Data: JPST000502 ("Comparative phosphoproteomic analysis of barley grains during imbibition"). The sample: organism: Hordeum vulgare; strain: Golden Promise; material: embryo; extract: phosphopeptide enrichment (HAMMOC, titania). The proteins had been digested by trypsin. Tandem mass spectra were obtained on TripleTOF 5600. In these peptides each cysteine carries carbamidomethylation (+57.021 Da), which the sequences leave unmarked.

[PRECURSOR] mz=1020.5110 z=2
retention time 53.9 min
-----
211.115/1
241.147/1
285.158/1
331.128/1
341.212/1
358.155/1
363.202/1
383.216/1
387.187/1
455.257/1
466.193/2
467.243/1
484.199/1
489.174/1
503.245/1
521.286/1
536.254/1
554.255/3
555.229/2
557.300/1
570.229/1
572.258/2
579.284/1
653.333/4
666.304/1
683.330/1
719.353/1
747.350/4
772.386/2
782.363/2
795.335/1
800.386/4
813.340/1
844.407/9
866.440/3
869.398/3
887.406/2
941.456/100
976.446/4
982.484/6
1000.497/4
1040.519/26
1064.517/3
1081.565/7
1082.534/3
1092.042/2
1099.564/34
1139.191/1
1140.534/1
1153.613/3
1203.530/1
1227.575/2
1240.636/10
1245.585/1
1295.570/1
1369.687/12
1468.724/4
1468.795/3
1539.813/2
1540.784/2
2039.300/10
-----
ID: SENGLAVESIVPPPASSEEK, 99%
Modified residues: none
Monoisotopic mass: 2039.0059 Da
Explained intensity: 80%
Backbone bonds with an ion: 10 of 19
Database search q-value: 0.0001
Precursor neutral mass: 2039.007 Da
Order not shown by the fragments: S1-N3, G4-L5, P14-K20
Explained peaks:
285.158,int(NGL)
331.128,b3
363.202,int(PPPA)
387.187,y3-H2O
484.199,b5-NH3
554.255,b6-H2O
572.258,b6
653.333,b7-H2O
747.350,y7
772.386,a8
782.363,b8-H2O
800.386,b8
844.407,y8
869.398,b9-H2O
887.406,b9
941.456,y9
982.484,b10-H2O
1000.497,b10
1040.519,y10
1081.565,b11-H2O
1082.534,b11-NH3
1099.564,b11
1153.613,y11
1240.636,y12
1369.687,y13
1468.724,y14
1539.813,y15